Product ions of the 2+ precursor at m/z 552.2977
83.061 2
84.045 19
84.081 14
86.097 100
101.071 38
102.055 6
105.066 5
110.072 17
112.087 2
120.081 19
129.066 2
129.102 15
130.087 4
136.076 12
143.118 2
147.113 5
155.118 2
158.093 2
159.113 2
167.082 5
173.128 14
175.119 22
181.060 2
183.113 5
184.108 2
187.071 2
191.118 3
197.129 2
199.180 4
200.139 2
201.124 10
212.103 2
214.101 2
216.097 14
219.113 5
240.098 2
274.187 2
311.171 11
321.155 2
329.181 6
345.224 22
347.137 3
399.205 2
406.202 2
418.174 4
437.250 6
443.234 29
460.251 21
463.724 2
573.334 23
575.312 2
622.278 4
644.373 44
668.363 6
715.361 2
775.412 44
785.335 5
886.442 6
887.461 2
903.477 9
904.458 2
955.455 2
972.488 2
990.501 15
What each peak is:
- y1 +R, 175.119
- y2 +V, 274.187
- y3 +A, 345.224
- y4 +D, 460.251
- y5 +I, 573.334
- y6 +A, 644.373
- y7 +M, 775.412
- y8 +Q, 903.477
- y9 +S, 990.501
- b2 +IS, 201.124
- b3 +Q, 329.181
- y1-NH3, 158.093
- y8-NH3, 886.442
- y8-H2O^2, 443.234
- y9-H2O, 972.488
- b2-H2O, 183.113
- b3-H2O, 311.171
- a2, 173.128
- int. DA, 187.071
- int. SQ, 216.097
- int. SQM, 347.137
- int. SQMA, 418.174
- imm(Q-NH3), 84.045
- imm(L/I), 86.097
- imm(Q), 101.071
- imm(R-NH3), 112.087
Candidate sequences: {"ISQMAIDAVR": "99%"}
Mods: none; Theoretical neutral mass: 1102.5805 Da; Mass error: +0.3 ppm; Explained intensity: 73%; Bonds covered: 9 of 9; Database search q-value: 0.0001; Protein match: T-complex protein 1 subunit gamma (TGGT1_205440, A0A125YIY0); Species: Toxoplasma gondii; Observed mass: 1102.581 Da

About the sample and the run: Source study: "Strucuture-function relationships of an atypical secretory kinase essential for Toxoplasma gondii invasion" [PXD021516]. Sample from Toxoplasma gondii GT1. The sample was digested using trypsin. For these measurements the instrument was Q Exactive Plus.